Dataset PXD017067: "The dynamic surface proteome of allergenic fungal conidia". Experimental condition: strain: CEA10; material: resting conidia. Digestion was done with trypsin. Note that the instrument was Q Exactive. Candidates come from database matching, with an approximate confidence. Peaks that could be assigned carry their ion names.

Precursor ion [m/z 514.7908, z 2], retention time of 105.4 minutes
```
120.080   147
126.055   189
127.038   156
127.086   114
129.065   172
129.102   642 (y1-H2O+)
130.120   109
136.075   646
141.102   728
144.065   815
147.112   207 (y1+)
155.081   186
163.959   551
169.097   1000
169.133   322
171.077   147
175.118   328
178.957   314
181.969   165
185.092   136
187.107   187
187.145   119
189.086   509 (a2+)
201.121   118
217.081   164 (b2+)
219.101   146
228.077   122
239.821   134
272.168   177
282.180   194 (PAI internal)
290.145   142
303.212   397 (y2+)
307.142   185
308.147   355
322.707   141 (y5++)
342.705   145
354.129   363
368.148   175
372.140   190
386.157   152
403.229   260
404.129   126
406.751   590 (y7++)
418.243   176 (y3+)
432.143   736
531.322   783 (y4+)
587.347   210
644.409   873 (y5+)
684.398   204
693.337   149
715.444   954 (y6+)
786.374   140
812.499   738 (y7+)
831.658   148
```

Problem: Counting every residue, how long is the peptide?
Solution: The peptide is 9 residues long.

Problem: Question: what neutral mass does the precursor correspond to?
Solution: 1027.567 Da, from (m/z − 1.00728) × 2.

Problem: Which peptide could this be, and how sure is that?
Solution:
  DTPAIIDRK | 0.99

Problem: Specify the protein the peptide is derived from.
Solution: chitinase (AFUA_3G07160, A4D9F7, Aspergillus fumigatus), residues 381 to 389.